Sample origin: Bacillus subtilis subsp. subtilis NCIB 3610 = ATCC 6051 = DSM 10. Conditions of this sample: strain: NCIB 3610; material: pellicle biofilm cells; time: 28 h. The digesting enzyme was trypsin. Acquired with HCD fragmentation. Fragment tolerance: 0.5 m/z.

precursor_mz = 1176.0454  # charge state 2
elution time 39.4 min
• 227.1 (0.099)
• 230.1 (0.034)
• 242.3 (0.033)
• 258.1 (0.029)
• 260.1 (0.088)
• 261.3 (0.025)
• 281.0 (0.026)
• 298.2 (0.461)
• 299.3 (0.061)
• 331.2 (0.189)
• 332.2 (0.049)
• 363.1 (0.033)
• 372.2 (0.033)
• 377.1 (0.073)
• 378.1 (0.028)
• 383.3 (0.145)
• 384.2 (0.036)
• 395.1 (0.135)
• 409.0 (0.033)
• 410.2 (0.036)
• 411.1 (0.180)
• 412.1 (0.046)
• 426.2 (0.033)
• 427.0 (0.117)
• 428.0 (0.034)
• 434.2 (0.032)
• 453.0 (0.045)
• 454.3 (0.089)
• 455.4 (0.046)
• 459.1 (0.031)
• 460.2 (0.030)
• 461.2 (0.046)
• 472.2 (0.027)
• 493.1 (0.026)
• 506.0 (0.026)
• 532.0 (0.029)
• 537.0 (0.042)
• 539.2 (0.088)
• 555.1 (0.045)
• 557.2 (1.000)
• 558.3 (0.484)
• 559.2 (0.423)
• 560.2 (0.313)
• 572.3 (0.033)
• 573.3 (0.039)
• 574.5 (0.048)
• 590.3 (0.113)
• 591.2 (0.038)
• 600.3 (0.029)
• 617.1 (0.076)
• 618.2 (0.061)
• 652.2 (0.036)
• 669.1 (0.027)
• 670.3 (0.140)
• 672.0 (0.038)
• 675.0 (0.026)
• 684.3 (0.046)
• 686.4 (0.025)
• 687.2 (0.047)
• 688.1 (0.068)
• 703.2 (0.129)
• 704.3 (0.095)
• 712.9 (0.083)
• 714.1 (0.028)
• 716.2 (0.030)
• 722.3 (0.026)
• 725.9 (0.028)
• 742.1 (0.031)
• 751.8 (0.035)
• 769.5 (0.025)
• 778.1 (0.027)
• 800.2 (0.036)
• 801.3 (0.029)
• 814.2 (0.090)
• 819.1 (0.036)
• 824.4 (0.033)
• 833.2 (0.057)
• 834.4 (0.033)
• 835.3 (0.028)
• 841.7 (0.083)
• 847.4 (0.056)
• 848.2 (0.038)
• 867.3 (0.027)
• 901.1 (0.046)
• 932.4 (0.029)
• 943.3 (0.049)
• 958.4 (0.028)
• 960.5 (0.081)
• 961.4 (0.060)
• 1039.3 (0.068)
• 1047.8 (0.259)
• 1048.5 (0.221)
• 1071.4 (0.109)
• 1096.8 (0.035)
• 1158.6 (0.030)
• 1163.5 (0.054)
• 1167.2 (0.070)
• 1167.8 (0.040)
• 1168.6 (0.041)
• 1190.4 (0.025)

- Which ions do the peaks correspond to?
  b2 = 258.1 | y2 = 260.1 | y3 = 331.2 | b3-H2O = 377.1 | b3 = 395.1 | y4 = 460.2 | b4-H2O = 537.0 | y5-H2O = 539.2 | b4 = 555.1 | y5 = 557.2 | y5 isotope = 558.3 | y6 = 670.3 | b5 = 684.3 | a7 = 932.4 | b7 = 960.5 | b7 isotope = 961.4 | y9 = 1048.5

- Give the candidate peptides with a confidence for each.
    C(+57.02)PHC(+57.02)EYITQNTNYIPEALK 0.99

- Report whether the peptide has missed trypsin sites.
  No site was missed.

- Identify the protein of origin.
  Toxin YwqJ (ywqJ, P96722), residues 581 to 599.